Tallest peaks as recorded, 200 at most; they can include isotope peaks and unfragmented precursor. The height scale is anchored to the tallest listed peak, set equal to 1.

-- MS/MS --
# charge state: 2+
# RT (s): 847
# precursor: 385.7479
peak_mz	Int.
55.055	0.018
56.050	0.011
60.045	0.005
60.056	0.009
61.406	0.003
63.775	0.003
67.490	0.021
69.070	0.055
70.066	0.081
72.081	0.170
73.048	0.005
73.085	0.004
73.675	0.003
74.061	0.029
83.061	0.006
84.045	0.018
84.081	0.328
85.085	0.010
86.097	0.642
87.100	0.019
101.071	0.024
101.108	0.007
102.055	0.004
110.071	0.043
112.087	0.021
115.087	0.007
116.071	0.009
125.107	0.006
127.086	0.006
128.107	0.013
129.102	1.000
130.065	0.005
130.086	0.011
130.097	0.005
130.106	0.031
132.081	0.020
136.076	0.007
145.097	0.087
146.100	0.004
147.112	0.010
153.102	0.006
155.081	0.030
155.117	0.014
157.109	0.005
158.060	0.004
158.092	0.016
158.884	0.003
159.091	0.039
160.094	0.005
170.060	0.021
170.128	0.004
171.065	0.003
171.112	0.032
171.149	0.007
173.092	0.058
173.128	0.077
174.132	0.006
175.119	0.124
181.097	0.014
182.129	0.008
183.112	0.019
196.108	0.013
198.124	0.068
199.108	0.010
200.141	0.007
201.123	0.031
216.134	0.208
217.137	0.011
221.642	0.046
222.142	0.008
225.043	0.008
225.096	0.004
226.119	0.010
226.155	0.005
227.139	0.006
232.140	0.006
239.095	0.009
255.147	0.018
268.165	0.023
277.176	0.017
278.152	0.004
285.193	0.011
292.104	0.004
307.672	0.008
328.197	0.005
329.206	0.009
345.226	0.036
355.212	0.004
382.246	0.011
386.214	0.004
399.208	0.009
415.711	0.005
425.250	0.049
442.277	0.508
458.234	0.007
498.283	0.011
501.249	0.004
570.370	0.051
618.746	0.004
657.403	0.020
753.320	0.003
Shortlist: {"ISKPGLR": "99%"}
Modified residues: none
Chemical formula: C34H63N11O9
Calculated mass: 769.4810 Da
Intensity explained: 56%
Cleavages seen: 5 of 6
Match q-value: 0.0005
Species: Priestia megaterium
Neutral mass: 769.481 Da
Order taken from the database: G5-L6
Annotation:
86.10  immonium L/I
442.28  y4
84.08  immonium K-NH3
216.13  internal-SK
175.12  y1
70.07  immonium P
173.13  a2
198.12  internal-SK-H2O
570.37  y5
425.25  y4-NH3
221.64  y4 2+
345.23  y3
171.11  internal-GL
201.12  b2
155.08  internal-PG
268.17  internal-PGL
112.09  immonium R-NH3
657.40  y6
87.10  immonium L/I isotope
183.11  b2-H2O
277.18  y5-NH3 2+
158.09  y1-NH3
217.14  internal-SK isotope
85.09  immonium K-NH3 isotope
329.21  y6 2+
222.14  y4 2+ isotope
101.11  immonium K
127.09  internal-PG-CO
174.13  a2 isotope
60.05  immonium S
226.16  internal-KP
328.20  y3-NH3
157.11  y1-H2O

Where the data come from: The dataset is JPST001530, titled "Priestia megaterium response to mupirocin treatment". The analysed material came from Priestia megaterium NBRC 15308 = ATCC 14581. The study examines the expression of two isoleucyl-tRNA synthetase genes (ileS1, constitutive; ileS2, stress-induced and conferring mupirocin resistance) in Priestia megaterium. Cells were grown under control conditions and with mupirocin, and their proteomes were analysed. Experimental condition: strain: NBRC 15308 (ATCC 14581). Peptides were produced with trypsin as the protease. The peptides were measured on Q Exactive.